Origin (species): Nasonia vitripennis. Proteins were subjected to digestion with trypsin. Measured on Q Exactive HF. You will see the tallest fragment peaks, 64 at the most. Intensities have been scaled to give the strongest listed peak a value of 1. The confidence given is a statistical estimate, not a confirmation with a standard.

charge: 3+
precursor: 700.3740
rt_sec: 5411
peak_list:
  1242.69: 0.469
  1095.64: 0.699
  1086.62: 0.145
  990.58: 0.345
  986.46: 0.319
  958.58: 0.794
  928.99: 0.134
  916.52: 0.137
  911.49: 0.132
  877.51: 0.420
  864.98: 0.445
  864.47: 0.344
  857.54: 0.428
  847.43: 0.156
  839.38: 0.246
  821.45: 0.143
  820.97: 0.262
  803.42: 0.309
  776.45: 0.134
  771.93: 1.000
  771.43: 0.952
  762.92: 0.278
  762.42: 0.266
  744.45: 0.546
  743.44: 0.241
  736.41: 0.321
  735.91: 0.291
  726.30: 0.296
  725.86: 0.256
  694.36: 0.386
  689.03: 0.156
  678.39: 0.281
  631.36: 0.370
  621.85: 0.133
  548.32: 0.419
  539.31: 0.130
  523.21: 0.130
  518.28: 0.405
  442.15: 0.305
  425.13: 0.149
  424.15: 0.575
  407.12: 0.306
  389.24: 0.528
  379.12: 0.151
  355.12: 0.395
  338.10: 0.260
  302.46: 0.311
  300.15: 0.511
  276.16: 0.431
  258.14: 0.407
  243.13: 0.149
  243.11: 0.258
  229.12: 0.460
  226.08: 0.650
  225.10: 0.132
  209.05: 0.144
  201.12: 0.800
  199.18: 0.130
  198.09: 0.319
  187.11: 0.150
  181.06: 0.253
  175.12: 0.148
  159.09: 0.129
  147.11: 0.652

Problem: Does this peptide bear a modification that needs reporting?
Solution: None.

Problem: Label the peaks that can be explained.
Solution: y1 = 147.11; y2 = 276.16; y3 = 389.24; y4 = 518.28; y5 = 631.36; y6 = 744.45; y7 = 857.54; y8 = 958.58; y9 = 1095.64; y9++ = 548.32; y10 = 1242.69; y10++ = 621.85; y11++ = 678.39; y12++ = 735.91; y13++ = 771.43; y14++ = 820.97; y15++ = 864.47; y16++ = 928.99; b2 = 243.11; y2-H2O = 258.14; y9-H2O++ = 539.31; y13-H2O++ = 762.42; y13-NH3++ = 762.92; b2-H2O = 225.10; b2-NH3 = 226.08; b3-NH3 = 355.12; b4-NH3 = 442.15; b7-H2O = 726.30; b8-H2O = 839.38; b9-H2O = 986.46; b13-H2O++ = 725.86; b15-NH3++ = 847.43; precursor-H2O+++ = 694.36; internal SV = 187.11; internal DI-CO = 201.12; internal DI = 229.12; internal IE = 243.13; internal ADI = 300.15; y12++ isotope = 736.41; y13++ isotope = 771.93; y15++ isotope = 864.98

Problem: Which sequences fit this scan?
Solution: QNESVADIFHTLLIEIEK [almost certain]

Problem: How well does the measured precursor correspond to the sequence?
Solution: Calculated m/z 700.3722 implies an error of +2.6 ppm.

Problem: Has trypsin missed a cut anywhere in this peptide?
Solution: None were missed.

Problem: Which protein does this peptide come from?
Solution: Rheb (100113870, A0A7M7LTR9), residues 151 to 168.